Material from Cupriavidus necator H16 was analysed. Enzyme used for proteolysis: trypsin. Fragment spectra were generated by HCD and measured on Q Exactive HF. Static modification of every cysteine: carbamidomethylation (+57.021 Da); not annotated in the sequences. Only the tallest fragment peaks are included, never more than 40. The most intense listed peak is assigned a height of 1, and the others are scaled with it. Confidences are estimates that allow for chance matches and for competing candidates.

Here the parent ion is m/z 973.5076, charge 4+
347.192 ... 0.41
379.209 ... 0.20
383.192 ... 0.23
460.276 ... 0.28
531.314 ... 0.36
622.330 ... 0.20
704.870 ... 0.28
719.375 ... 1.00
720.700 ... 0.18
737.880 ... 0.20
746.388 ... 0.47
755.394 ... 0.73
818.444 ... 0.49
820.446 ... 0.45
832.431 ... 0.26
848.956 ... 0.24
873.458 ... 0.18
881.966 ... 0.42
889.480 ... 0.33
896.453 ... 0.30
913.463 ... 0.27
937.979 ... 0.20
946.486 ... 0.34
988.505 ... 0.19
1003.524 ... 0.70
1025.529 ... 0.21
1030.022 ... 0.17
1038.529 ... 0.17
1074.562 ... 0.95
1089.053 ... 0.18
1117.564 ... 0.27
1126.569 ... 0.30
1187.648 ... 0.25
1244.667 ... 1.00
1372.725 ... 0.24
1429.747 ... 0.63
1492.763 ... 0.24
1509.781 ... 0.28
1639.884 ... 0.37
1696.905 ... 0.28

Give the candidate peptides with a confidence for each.
QLHAATPGHPELGVTPGVETTTGPLGQGLANAVGMALAEK
How sure: very high, 99%

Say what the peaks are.
1244.667: y_13; 1074.562: y_11; 755.394: b_15^2; 1003.524: y_10; 1429.747: y_15; 818.444: y_8; 746.388: b_15-H2O^2; 820.446: y_17^2; 881.966: b_18^2; 347.192: y_3; 1639.884: y_17; 531.314: y_5; 946.486: b_19^2; 889.480: y_9; 1126.569: b_23^2; 704.870: b_14^2; 1509.781: b_15; 460.276: y_4; 1696.905: y_18; 1117.564: b_23-H2O^2; 913.463: b_9; 832.431: b_17^2; 1187.648: y_12; 1372.725: y_14; 848.956: y_18^2; 1492.763: b_15-NH3; 383.192: int. PGVE; 937.979: b_19-NH3^2; 379.209: b_3; 622.330: b_6; 988.505: b_20-NH3^2; 873.458: b_18-NH3^2; 1089.053: b_22-H2O^2; 1038.529: b_21-H2O^2

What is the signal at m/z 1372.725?
The peak at m/z 1372.725 belongs to y_14, i.e. the last 14 residues (QGLANAVGMALAEK), charge 1+.

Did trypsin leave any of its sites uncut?
The peptide contains none.

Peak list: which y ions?
y3, y4, y5, y8, y9, y10, y11, y12, y13, y14, y15, y17 and y18.

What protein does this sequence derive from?
Transketolase, chromosomal (cbbTC, P21725), residues 98 to 137.